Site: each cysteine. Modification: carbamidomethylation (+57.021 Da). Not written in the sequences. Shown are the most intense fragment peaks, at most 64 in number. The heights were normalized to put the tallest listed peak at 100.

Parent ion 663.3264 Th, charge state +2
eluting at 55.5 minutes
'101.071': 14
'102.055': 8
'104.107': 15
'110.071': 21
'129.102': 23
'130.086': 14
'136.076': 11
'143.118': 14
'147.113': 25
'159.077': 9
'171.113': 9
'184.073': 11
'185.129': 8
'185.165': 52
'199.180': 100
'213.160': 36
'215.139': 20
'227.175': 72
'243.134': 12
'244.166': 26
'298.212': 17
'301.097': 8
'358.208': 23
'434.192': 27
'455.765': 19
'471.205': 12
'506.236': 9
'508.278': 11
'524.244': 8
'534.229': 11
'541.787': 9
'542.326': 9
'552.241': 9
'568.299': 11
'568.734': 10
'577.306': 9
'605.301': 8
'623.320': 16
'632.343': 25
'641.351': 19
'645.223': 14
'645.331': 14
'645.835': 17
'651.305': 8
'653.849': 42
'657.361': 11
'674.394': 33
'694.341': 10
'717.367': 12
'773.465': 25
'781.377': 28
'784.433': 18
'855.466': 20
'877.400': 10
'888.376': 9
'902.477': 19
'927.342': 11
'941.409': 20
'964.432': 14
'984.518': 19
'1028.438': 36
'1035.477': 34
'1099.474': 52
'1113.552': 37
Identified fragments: 129.102 -> y1-H2O, 130.086 -> y1-NH3, 147.113 -> y1, 199.180 -> a2, 227.175 -> b2, 298.212 -> b3, 471.205 -> y8++, 508.278 -> y4, 605.301 -> y5-H2O, 694.341 -> y6, 781.377 -> y7, 941.409 -> y8, 1028.438 -> y9, 1035.477 -> y10-CH4SO, 1099.474 -> y10
Top hit: LLASCSADM[+15.9949]TIK - secure, 99%
Precursor error: +1.2 ppm
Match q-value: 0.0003
Taxon: Homo sapiens

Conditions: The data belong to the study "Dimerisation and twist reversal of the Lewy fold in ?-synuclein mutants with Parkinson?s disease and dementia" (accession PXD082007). The sample derives from Homo sapiens. Conditions of this sample: material: brain; extract: sarkosyl-insoluble fraction; method: label-free LC-MS/MS, Q Exactive Plus. Proteins were cut into peptides with trypsin. The technique used to fragment the peptides was HCD.